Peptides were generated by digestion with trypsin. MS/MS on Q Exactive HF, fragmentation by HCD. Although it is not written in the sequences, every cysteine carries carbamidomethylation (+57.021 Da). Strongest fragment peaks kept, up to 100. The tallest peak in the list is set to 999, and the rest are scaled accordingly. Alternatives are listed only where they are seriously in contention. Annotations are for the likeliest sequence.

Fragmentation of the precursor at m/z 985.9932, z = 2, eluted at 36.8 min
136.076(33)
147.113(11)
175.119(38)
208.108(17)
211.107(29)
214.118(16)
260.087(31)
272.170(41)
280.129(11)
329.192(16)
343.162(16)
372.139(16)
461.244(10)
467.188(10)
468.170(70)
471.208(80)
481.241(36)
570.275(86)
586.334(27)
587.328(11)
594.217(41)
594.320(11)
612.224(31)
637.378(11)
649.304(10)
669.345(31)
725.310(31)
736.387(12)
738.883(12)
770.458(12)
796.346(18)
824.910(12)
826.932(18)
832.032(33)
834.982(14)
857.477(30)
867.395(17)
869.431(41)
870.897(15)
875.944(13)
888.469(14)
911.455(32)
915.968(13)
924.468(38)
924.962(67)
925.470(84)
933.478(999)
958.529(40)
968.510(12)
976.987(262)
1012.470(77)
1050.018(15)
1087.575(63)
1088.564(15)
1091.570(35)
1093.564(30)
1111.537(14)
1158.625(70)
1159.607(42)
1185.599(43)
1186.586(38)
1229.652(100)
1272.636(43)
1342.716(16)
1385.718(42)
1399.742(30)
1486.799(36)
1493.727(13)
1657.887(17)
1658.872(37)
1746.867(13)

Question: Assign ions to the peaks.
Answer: y1 175.119; b2-H2O 208.108; int(SGD) 260.087; y2 272.170; b5-H2O 467.188; b5-NH3 468.170; y5 586.334; b7-NH3 612.224; b8-NH3 725.310; y7 770.458; b9-NH3 796.346; y8 857.477; b10-NH3 867.395; y9 958.529; precursor-H2O++ 976.987; y10 1087.575; y11 1158.625; y12 1229.652; y13 1342.716; y14 1399.742; y15 1486.799

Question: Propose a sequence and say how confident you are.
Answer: QPSGDSGLAAETSAISQVPR
Chance of being right: 0.99

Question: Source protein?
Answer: Isoform 2 of B-cell CLL/lymphoma 7 protein family member A (BCL7A, Q4VC05-2), residues 171 to 190.

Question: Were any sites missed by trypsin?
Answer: None present.

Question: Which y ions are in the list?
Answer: y1, y2, y5, y7, y8, y9, y10, y11, y12, y13, y14 and y15.

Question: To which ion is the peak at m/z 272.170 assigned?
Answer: The signal at m/z 272.170 corresponds to y2, namely the last 2 residues (PR), charge 1+.